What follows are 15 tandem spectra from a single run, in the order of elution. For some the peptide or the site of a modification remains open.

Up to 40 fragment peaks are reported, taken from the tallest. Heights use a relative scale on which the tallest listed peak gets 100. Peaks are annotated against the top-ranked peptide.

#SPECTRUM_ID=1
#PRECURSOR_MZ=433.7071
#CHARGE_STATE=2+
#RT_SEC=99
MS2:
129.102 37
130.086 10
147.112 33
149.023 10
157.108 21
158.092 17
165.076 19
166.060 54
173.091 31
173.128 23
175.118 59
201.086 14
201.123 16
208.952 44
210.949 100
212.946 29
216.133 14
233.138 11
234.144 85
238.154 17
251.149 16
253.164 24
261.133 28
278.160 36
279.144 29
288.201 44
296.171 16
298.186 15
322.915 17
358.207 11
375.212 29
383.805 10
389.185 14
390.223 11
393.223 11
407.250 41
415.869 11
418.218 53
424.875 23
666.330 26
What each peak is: y1-H2O = 129.102, y1-NH3 = 130.086, y1 = 147.112, a2 = 173.091, b2 = 201.086, y4 = 358.207, y9-H2O(2+) = 389.185, y8 = 666.330
Possible sequences: {"AEGGGHGPGK": "high, 90%"}
Backbone bonds with an ion: 3 of 9 | Precursor neutral mass: 865.400 Da

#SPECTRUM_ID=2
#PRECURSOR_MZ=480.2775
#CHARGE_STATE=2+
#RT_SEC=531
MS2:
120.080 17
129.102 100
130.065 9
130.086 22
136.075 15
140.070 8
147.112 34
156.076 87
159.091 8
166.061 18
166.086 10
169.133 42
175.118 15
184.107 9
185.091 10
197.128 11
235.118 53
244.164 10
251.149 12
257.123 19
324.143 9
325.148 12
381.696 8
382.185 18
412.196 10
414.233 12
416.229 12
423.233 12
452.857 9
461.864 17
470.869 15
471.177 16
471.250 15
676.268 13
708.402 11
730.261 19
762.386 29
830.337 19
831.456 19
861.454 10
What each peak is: y1-H2O = 129.102, y1-NH3 = 130.086, y1 = 147.112, y7(2+) = 416.229, y7 = 831.456
Possible sequences: {"KNLEQTVK": "high, 90%"}
Backbone bonds with an ion: 2 of 7 | Precursor neutral mass: 958.540 Da

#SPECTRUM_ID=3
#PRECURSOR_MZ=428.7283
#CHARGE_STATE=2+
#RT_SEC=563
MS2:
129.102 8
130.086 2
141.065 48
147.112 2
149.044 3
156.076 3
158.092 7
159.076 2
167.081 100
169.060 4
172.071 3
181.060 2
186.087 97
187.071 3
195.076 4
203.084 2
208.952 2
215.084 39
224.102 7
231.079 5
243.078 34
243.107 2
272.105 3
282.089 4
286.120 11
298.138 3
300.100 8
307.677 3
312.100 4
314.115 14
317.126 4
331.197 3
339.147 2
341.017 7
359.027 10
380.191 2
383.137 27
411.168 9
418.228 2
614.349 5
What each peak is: y1-H2O = 129.102, y1-NH3 = 130.086, y1 = 147.112, b2 = 172.071, b3 = 243.107, y6(2+) = 307.677, y3 = 331.197, y4 = 418.228, y6 = 614.349
Possible sequences: {"NGAPVSPSK": "high, 90%"}
Backbone bonds with an ion: 5 of 8 | Precursor neutral mass: 855.442 Da

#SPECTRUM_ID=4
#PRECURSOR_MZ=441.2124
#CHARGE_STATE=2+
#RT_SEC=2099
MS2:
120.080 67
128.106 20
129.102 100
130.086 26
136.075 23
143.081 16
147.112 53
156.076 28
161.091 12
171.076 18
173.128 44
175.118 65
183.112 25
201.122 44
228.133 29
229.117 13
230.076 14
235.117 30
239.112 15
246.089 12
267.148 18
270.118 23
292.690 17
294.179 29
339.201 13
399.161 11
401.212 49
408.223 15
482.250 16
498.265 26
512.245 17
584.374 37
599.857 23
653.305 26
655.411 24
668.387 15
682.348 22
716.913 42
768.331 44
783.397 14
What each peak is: imm F = 120.080, y1-H2O = 129.102, y1-NH3 = 130.086, y1 = 147.112, a2 = 201.122, b2 = 229.117, y2 = 294.179, y3 = 408.223, y5 = 653.305, y6 = 768.331
Possible sequences: {"LDNMNFK": "very high, 99%"}
Backbone bonds with an ion: 5 of 6 | Precursor neutral mass: 880.410 Da

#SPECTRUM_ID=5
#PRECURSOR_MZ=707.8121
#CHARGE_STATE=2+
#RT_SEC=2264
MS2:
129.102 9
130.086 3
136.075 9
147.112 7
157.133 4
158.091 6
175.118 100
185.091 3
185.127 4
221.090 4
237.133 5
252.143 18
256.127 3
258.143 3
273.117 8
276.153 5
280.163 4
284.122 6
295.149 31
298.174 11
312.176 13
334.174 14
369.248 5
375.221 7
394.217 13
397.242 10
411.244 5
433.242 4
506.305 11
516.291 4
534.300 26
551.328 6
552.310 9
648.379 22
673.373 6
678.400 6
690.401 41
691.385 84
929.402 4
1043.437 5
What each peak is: y1-H2O = 129.102, y1-NH3 = 130.086, y1 = 147.112, b3 = 273.117, y8 = 929.402, y9 = 1043.437
Possible sequences: {"TGNVNSEFSMNSK": "high, 90%"}
Backbone bonds with an ion: 4 of 12 | Precursor neutral mass: 1413.610 Da

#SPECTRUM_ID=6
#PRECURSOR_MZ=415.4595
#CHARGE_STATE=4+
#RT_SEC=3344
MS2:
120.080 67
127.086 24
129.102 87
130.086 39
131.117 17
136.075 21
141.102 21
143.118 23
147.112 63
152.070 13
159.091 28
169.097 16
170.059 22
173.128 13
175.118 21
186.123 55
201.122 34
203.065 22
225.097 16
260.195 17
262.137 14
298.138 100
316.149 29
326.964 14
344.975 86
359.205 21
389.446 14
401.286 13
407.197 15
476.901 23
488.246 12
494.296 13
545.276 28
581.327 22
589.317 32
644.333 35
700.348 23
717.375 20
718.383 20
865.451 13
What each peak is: imm F = 120.080, y1-H2O = 129.102, y1-NH3 = 130.086, y1 = 147.112, a2 = 186.123, y2 = 260.195, int. DIS-H2O = 298.138, int. DIS = 316.149, y4 = 494.296, y9(2+) = 545.276, y5 = 581.327, y6 = 718.383, y7 = 865.451
Possible sequences: {"NVQDISHFHSSFLK": "very high, 99%"}
Backbone bonds with an ion: 7 of 13 | Precursor neutral mass: 1657.809 Da

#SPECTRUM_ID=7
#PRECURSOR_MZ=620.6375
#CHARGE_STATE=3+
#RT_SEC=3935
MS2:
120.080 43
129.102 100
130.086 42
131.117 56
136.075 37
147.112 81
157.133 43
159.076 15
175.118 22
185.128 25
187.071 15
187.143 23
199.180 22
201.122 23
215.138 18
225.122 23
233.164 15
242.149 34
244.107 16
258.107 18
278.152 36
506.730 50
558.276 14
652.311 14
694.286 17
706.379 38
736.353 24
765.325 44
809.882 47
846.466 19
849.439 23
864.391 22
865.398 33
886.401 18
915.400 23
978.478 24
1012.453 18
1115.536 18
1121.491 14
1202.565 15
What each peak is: y1-H2O = 129.102, y1-NH3 = 130.086, y1 = 147.112, b2-NH3 = 225.122, b2 = 242.149, y2 = 278.152, y9(2+) = 558.276, y11(2+) = 652.311, y6 = 736.353, y14(2+) = 809.882, y7 = 849.439, b8-NH3 = 865.398, y8 = 978.478, y9 = 1115.536, y10 = 1202.565
Possible sequences: {"IQSDLTSHEISLEEMK": "very high, 99%"}
Backbone bonds with an ion: 9 of 15 | Precursor neutral mass: 1858.891 Da

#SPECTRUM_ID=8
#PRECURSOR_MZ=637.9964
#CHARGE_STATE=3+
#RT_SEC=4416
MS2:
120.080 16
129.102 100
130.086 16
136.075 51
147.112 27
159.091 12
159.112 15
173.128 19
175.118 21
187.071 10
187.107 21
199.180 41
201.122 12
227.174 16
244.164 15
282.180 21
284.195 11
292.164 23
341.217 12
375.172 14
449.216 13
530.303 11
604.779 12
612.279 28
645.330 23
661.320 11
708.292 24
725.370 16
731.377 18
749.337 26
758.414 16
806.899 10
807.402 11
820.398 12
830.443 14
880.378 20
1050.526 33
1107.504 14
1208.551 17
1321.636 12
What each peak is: y1-H2O = 129.102, y1-NH3 = 130.086, imm Y = 136.075, y1 = 147.112, a2 = 159.112, int. SI-CO = 173.128, b2 = 187.107, int. SI = 201.122, b3-H2O = 282.180, int. YK = 292.164, y6(2+) = 375.172, y4 = 449.216, y11(2+) = 604.779, y5 = 612.279, y12(2+) = 661.320, y13(2+) = 725.370, y6 = 749.337, y14(2+) = 806.899, y14(2+) isotope = 807.402, y7 = 880.378, y10 = 1107.504, y11 = 1208.551, y12 = 1321.636
Possible sequences: {"VSIYKLTGAVMHYGNMK": "very high, 99%"}
Backbone bonds with an ion: 11 of 16 | Precursor neutral mass: 1910.967 Da
Another precursor seems to contribute: ILGYVVEMQPK (2+), giving b2 = 227.174, y2 = 244.164, b3 = 284.195, y6 = 731.377, y7 = 830.443, y9 = 1050.526

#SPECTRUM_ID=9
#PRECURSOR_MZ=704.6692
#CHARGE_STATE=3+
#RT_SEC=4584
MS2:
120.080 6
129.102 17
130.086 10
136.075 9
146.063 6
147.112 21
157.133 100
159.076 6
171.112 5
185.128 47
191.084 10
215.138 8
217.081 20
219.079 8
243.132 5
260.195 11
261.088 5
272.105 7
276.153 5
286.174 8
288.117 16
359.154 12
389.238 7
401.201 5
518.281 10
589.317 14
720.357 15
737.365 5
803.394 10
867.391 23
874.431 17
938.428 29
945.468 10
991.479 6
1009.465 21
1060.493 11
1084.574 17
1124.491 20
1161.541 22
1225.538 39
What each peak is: y1-H2O = 129.102, y1-NH3 = 130.086, y1 = 147.112, a2 = 191.084, b2 = 219.079, b3-H2O = 272.105, y2 = 276.153, y9 = 1084.574
Possible sequences: {"MSAEQC(cam)LAHPWLNNLAEK": "low, 60%", "something else": "low, 40%"}
Precursor neutral mass: 2110.986 Da
Another precursor seems to contribute: AITDAAM(ox)MAEELK (2+), giving b2 = 185.128, y2 = 260.195, b3 = 286.174, y3 = 389.238, b4 = 401.201, y4 = 518.281, y5 = 589.317, y6 = 720.357, y7 = 867.391, y8 = 938.428, y9 = 1009.465, y10 = 1124.491, y11 = 1225.538

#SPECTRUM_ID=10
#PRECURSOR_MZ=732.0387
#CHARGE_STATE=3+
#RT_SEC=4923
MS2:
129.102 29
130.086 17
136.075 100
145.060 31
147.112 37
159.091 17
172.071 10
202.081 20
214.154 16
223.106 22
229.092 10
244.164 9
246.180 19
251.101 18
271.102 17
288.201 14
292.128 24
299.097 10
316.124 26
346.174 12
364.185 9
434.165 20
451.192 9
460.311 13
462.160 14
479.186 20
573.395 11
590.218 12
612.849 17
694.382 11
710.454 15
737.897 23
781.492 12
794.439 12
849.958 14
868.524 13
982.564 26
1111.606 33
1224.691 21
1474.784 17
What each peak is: y1-H2O = 129.102, y1-NH3 = 130.086, imm Y = 136.075, b2 = 145.060, y1 = 147.112, int. GN = 172.071, b3 = 202.081, int. SY-CO = 223.106, int. GGN = 229.092, y2 = 246.180, int. SY = 251.101, int. YQ = 292.128, b4-NH3 = 299.097, b4 = 316.124, int. ISY-H2O = 346.174, int. ISY = 364.185, a5 = 451.192, y4 = 460.311, b5-NH3 = 462.160, b5 = 479.186, y5 = 573.395, b6-NH3 = 590.218, y11(2+) = 612.849, y12(2+) = 694.382, y6 = 710.454, y13(2+) = 737.897, y7 = 781.492, y14(2+) = 794.439, y15-NH3(2+) = 849.958, y8 = 868.524, y9 = 982.564, y10 = 1111.606, y11 = 1224.691, y13 = 1474.784
Possible sequences: {"SGGNYQISYLENSAHLTIVK": "very high, 99%"}
Backbone bonds with an ion: 17 of 19 | Precursor neutral mass: 2193.094 Da

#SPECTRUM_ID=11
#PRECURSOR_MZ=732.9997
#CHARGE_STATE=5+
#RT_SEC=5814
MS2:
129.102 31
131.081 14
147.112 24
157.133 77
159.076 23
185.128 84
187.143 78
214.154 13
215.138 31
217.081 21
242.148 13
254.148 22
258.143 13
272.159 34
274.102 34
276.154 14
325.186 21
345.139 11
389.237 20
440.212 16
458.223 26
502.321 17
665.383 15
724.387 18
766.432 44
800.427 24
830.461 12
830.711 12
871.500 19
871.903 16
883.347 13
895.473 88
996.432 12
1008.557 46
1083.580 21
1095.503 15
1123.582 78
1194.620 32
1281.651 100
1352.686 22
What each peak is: y1-H2O = 129.102, y1 = 147.112, a2 = 187.143, b2 = 215.138, y2-NH3 = 258.143, y14(2+) = 800.427, y7 = 871.500, y9 = 1083.580
Possible sequences: {"TLEGMGAVHALRGEVVSIKIPFSGKPDPVITWQK": "low, 60%", "something else": "low, 40%"}
Precursor neutral mass: 3659.962 Da
Another precursor seems to contribute: LASADIETYLLEK (2+), giving b2 = 185.128, b3 = 272.159, y2 = 276.154, y3 = 389.237, b5 = 458.223, y4 = 502.321, y5 = 665.383, y6 = 766.432, y7 = 895.473, y8 = 1008.557, y9 = 1123.582, y10 = 1194.620, y11 = 1281.651, y12 = 1352.686

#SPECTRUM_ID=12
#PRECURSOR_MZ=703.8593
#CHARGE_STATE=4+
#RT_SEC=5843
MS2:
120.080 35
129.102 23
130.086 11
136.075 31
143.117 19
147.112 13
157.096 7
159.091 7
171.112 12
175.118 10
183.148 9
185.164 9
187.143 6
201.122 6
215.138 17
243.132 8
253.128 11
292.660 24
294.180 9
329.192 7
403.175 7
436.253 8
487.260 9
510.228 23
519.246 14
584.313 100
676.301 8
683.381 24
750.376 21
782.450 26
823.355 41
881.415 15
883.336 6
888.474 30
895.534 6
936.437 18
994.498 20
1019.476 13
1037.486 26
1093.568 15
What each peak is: int. GL-CO = 143.117, int. GL = 171.112, y1 = 175.118, int. IT-CO = 187.143, int. LS = 201.122, int. IT = 215.138, int. EI = 243.132, y6(2+) = 292.660, y3 = 329.192, b8-H2O(2+) = 403.175, int. PPIQ = 436.253, y5 = 487.260, b5 = 510.228, b10(2+) = 519.246, y6 = 584.313, b7-H2O = 676.301, y7 = 683.381, y8 = 782.450, b8 = 823.355, y17(2+) = 888.474, y9 = 895.534, b9 = 936.437, b10-H2O = 1019.476, b10 = 1037.486
Possible sequences: {"HGLSDPSEITPPIQAQDMIVVPSAPGR": "high, 90%"}
Backbone bonds with an ion: 11 of 26 | Precursor neutral mass: 2811.408 Da

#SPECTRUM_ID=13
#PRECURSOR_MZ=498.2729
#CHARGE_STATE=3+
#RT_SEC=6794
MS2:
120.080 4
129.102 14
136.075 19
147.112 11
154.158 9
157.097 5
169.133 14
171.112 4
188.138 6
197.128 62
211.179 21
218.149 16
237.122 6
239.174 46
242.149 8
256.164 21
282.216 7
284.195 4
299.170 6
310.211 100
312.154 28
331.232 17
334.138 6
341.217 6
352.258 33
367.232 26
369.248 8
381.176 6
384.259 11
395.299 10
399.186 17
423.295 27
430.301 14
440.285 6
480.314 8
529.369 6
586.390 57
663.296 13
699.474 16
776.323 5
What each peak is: y1-H2O = 129.102, imm Y = 136.075, y1 = 147.112, y2 = 218.149, a2 = 237.122, int. GVV = 256.164, int. VLA = 284.195, int. PVD = 312.154, y3 = 331.232, b3-H2O = 334.138, int. LGVV = 369.248, int. SPVD = 399.186, y4 = 430.301, y5 = 529.369, y6 = 586.390, b6 = 663.296, y7 = 699.474, b7-H2O = 776.323
Possible sequences: {"YTSPVDMLGVVLAK": "very high, 99%"}
Backbone bonds with an ion: 8 of 13 | Precursor neutral mass: 1491.797 Da

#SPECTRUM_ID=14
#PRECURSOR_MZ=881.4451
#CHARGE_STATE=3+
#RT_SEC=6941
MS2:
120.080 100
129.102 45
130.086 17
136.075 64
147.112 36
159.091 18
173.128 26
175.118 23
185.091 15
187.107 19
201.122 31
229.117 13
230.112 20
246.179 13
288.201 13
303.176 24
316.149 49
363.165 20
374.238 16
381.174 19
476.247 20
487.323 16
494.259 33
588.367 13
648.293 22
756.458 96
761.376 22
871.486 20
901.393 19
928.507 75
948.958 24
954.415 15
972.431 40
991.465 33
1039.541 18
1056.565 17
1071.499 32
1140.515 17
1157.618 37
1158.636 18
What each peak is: y1-H2O = 129.102, y1-NH3 = 130.086, y1 = 147.112, int. SI-CO = 173.128, int. VS = 187.107, int. SI = 201.122, int. ID = 229.117, int. TQ = 230.112, y2 = 246.179, int. SID = 316.149, y3 = 374.238, b4-H2O = 381.174, y4 = 487.323, b5-H2O = 494.259, y5 = 588.367, y7 = 756.458, y8 = 871.486, b8 = 901.393, y9 = 928.507, b9-H2O = 954.415, b9 = 972.431, y10-NH3 = 1039.541, y10 = 1056.565, b10 = 1071.499, b11-H2O = 1140.515, y11 = 1157.618
Possible sequences: {"EPATIMEEAVSIDVTQGDPATLQVK": "very high, 99%"}
Backbone bonds with an ion: 13 of 24 | Precursor neutral mass: 2641.313 Da

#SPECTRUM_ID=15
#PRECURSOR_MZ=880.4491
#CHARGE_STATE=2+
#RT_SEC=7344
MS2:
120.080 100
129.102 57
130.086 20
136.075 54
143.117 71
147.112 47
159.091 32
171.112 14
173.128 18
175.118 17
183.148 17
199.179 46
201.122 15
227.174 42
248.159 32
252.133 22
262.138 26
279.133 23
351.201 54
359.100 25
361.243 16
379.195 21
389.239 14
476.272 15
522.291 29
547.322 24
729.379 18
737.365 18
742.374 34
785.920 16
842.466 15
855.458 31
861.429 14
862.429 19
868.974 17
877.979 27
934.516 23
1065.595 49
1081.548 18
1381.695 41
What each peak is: imm F = 120.080, y1-H2O = 129.102, y1-NH3 = 130.086, imm Y = 136.075, int. AV-CO = 143.117, y1 = 147.112, int. AV = 171.112, int. IL-CO = 199.179, int. IL = 227.174, a3 = 252.133, y2 = 262.138, a4 = 351.201, b4 = 379.195, y4 = 522.291, y6 = 742.374, y7 = 855.458, y9 = 1065.595, y13 = 1381.695
Possible sequences: {"(pyro)-QPAVDGGSPILGYFIDK": "high, 90%"}
Backbone bonds with an ion: 7 of 16 | Precursor neutral mass: 1758.884 Da

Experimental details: Taxonomy: Mus musculus. Sample conditions: strain: C57BL/6J; material: quadriceps muscle; extract: multiplexed kinase inhibitor bead enrichment. The peptides come from proteins digested with trypsin. Peptides were fragmented with HCD and the spectra were recorded on Q Exactive HF.